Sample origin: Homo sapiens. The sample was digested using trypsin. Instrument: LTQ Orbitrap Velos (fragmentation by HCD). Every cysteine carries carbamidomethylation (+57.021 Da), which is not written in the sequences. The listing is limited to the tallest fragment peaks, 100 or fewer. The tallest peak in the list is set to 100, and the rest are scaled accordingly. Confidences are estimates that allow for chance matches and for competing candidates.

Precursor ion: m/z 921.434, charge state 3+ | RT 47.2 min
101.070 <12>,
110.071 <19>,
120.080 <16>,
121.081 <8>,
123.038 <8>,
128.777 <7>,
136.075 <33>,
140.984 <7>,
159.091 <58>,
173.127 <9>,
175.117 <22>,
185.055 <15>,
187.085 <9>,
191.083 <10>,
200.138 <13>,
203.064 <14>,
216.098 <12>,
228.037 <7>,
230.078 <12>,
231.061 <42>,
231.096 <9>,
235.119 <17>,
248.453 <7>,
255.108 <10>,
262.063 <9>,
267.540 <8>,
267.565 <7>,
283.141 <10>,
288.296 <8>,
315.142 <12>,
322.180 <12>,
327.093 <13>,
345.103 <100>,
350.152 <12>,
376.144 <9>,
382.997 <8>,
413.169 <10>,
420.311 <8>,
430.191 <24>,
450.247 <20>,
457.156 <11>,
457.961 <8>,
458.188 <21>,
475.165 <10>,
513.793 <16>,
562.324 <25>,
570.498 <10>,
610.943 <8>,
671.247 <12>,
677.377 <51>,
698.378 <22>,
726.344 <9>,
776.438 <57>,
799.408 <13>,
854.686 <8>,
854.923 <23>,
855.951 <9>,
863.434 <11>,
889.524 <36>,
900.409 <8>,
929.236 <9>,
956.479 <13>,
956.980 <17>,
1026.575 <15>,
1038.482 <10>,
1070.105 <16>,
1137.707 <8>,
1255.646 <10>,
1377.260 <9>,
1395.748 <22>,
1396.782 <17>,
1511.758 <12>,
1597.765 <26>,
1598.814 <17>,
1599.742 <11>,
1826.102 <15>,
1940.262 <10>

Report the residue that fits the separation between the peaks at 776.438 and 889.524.
The residue matching the gap of 113.086 is leucine or isoleucine (L/I), residue mass 113.084.

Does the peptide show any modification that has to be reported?
None to report.

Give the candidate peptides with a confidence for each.
DDNLETYWQSDGSQPHLVNIQFR
Chance of being right: 99%
Also possible: none

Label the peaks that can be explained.
y1 (175.117); y3 (450.247); y5 (677.377); y6 (776.438); y7 (889.524); y8 (1026.575); y8²⁺ (513.793); y9²⁺ (562.324); y12 (1395.748); y12²⁺ (698.378); y14²⁺ (799.408); y15²⁺ (863.434); y16²⁺ (956.479); b2 (231.061); b3 (345.103); b4 (458.188); y15-NH3²⁺ (854.923); b3-H2O (327.093); b6-NH3 (671.247); a2 (203.064); a4 (430.191); internal-QS (216.098); internal-DN (230.078); internal-ET (231.096); internal-PH (235.119); internal-YW (350.152); imm Q (101.070); imm H (110.071); imm F (120.080); imm Y (136.075); imm W (159.091); y16²⁺ isotope (956.980)

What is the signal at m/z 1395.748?
m/z 1395.748, ion y12, the last 12 residues (GSQPHLVNIQFR), charge 1+.

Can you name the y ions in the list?
y1, y3, y5, y6, y7, y8, y9, y12, y14, y15 and y16.